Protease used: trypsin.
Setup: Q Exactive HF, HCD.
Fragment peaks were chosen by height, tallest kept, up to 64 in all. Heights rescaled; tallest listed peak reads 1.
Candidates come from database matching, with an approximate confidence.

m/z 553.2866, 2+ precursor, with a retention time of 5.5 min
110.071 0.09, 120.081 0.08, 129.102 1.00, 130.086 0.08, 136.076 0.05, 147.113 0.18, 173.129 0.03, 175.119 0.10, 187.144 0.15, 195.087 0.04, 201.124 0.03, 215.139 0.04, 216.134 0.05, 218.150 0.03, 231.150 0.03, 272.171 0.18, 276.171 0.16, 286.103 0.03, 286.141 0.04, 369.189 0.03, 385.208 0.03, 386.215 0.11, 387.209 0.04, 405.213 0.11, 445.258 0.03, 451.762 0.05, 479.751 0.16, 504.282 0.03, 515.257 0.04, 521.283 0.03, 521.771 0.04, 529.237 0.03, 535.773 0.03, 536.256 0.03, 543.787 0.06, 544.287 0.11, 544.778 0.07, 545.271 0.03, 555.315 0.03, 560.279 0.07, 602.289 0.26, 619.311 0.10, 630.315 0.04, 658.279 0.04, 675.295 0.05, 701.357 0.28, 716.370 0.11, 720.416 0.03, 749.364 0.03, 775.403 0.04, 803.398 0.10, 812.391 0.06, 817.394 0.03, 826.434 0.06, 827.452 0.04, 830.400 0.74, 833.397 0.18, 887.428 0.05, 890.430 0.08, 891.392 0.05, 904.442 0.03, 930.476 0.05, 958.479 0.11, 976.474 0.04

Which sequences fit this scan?
FKEVSEPNR - confident

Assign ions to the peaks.
imm. F 120.081
y1 175.119
b2 276.171
y3-NH3 369.189
y3 386.215
b3 405.213
y8²⁺ 479.751
b4 504.282
y4 515.257
p-NH3²⁺ 544.778
y5 602.289
y6 701.357
y7-H2O 812.391
y7 830.400

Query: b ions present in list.
b2, b3 and b4.

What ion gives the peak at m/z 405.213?
At m/z 405.213: b3, corresponding to the first 3 residues (FKE), charge 1+.